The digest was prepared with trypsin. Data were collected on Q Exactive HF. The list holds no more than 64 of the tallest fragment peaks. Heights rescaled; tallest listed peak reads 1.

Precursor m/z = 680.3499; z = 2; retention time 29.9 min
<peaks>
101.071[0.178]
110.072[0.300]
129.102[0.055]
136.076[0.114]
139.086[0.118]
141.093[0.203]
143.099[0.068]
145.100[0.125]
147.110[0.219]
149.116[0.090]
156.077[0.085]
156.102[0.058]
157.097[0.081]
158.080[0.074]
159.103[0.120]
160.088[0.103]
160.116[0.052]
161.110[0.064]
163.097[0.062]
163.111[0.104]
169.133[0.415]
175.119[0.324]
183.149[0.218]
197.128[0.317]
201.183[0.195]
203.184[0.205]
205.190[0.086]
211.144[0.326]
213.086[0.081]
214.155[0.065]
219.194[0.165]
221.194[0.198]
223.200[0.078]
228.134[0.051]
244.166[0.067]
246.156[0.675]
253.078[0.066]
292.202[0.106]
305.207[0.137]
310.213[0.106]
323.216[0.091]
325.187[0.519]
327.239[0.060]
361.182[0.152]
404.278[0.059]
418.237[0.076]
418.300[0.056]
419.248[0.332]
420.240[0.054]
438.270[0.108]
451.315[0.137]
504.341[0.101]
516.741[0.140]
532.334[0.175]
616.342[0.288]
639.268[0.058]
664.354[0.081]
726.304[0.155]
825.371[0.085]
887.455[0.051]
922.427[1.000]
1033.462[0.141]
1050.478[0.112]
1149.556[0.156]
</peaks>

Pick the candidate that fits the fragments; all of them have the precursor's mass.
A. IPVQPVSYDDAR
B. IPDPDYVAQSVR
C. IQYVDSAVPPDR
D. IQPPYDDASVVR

Answer A: IPVQPVSYDDAR. The counts of b and y ions that match are 12 for A, 3 for B, 1 for C and 1 for D.

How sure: 99%
Fragment annotation:
101.071 → imm(Q)
136.076 → imm(Y)
175.119 → y1+
183.149 → a2+
211.144 → b2+
246.156 → y2+
292.202 → b3-H2O+
310.213 → b3+
325.187 → PVQ internal
361.182 → y3+
438.270 → b4+
516.741 → y9-H2O++
639.268 → y5+
726.304 → y6+
825.371 → y7+
922.427 → y8+
1033.462 → y9-NH3+
1050.478 → y9+
1149.556 → y10+